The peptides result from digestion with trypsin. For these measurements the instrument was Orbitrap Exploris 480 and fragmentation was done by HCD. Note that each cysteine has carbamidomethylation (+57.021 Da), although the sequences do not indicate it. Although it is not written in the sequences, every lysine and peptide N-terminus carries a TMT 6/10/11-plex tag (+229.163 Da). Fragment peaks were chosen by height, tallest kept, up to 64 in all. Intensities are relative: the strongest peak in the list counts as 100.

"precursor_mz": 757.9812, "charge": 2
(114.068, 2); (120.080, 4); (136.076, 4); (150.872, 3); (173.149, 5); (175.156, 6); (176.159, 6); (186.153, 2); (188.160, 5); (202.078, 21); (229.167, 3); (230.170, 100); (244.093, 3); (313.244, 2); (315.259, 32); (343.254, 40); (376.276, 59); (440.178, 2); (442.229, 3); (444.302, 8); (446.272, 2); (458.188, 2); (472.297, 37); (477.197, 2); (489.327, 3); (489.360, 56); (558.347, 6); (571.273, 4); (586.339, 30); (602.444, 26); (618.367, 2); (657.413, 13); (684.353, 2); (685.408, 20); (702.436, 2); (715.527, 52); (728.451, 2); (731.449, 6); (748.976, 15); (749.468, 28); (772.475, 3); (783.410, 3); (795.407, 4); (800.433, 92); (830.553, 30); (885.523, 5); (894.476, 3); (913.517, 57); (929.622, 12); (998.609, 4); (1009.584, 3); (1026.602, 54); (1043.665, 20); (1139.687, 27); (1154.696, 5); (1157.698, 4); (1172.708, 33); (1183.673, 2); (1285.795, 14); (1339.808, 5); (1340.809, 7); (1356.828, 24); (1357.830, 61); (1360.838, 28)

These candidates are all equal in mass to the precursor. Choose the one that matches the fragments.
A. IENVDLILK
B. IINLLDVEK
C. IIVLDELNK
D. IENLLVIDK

A - IENVDLILK.

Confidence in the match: 99%
Peak annotations: intact tag 230.17, b5 800.43, y1 376.28, b6 913.52, y2 489.36, b7 1026.60, y4 715.53, b1 343.25, b2 472.30, y8 1172.71, a1 315.26, b3 586.34, y5 830.55, precursor-NH3(2+) 749.47, b8 1139.69, y3 602.44, y7 1043.67, b4 685.41, precursor-H2O(2+) 748.98, a4 657.41, y6 929.62, a2 444.30, a3 558.35, y8-H2O 1154.70, a6 885.52, a7 998.61, int. EN 244.09, int. NVDL 442.23, b5-NH3 783.41, b7-NH3 1009.58, int. ENVD 458.19